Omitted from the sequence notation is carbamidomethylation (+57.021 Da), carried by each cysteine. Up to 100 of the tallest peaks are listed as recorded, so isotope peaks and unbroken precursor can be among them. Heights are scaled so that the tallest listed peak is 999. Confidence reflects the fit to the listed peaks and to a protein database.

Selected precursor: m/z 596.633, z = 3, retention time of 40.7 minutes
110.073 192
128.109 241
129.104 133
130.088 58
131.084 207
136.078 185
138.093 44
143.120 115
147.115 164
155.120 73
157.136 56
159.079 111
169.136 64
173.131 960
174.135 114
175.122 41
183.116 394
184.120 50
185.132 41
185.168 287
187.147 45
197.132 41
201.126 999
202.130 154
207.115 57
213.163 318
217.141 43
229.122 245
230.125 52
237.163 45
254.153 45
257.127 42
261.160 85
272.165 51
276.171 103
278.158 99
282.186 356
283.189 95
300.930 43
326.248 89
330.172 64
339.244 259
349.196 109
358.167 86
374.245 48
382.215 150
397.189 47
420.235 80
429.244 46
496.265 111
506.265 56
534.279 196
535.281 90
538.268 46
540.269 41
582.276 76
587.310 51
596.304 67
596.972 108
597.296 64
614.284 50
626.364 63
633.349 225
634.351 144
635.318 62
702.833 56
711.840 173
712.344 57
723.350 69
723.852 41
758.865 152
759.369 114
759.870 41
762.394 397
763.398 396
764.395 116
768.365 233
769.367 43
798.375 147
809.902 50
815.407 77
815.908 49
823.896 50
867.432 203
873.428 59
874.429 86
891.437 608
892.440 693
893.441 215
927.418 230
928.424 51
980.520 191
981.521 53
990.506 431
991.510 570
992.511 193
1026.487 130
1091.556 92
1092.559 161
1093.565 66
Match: SAIANAEHNYDLDINK
Estimated confidence: 0.90
Could also be: none found
Modified residues: none; Formula: C76H118N22O28; Cleavages seen: 6 of 15; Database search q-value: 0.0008; Specificity: one end was not made by the enzyme
Identified fragments:
imm(H) 110.073
y1-18 129.104
y1-17 130.088
y2^2 131.084
imm(Y) 136.078
y1 147.115
b2 159.079
b3-18 254.153
y2 261.160
b3 272.165
y3 374.245
y12^2 723.350
y12^2 iso1 723.852
y13^2 758.865
y13^2 iso1 759.369
y13^2 iso2 759.870
y14^2 815.407
y14^2 iso1 815.908

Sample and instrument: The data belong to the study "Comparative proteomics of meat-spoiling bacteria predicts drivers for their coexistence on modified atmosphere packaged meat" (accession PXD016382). Sample details: material: bacterial cells; medium: meat simulation medium; time: exponential growth phase. Digested with trypsin. Tandem mass spectra were obtained on Q Exactive HF-X by means of HCD fragmentation.